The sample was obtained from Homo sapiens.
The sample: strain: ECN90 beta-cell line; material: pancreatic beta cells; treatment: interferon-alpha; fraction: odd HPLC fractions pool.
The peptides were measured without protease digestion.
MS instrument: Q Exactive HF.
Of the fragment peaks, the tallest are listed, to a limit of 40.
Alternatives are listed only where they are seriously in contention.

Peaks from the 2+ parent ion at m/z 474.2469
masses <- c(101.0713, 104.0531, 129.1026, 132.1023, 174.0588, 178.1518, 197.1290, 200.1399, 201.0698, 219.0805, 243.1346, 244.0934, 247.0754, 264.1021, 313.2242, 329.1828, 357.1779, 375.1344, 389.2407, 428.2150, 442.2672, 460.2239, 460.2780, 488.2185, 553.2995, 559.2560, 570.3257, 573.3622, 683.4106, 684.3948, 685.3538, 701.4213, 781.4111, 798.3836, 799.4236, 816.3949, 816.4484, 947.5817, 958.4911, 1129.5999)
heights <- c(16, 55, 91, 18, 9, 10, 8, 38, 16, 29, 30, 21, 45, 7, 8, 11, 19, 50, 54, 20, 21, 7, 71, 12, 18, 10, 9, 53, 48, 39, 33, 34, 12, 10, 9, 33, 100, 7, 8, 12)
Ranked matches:
1. MDQLAKEL - 0.99
Elemental formula: C40H70N10O14S | Theoretical neutral mass: 946.4794 Da | Bonds covered: 6 of 7 | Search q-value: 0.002 | From protein: Chromogranin-A (CHGA, P10645) | Location: 345-352 | Organism: Homo sapiens | Precursor neutral mass: 946.479 Da
Marked peaks: y1 132.1023, y3 389.2407, y4 460.2780, y5 573.3622, y6 701.4213, y7 816.4484, b2 247.0754, b3 375.1344, b4 488.2185, b5 559.2560, b7 816.3949, y2-H2O 243.1346, y4-H2O 442.2672, y6-H2O 683.4106, y6-NH3 684.3948, y7-NH3 799.4236, b7-H2O 798.3836, a2 219.0805, a4 460.2239, internal AK 200.1399, internal DQ 244.0934, internal LAK 313.2242, internal AKE 329.1828, internal DQL 357.1779, internal DQLA 428.2150, imm(Q) 101.0713, imm(M) 104.0531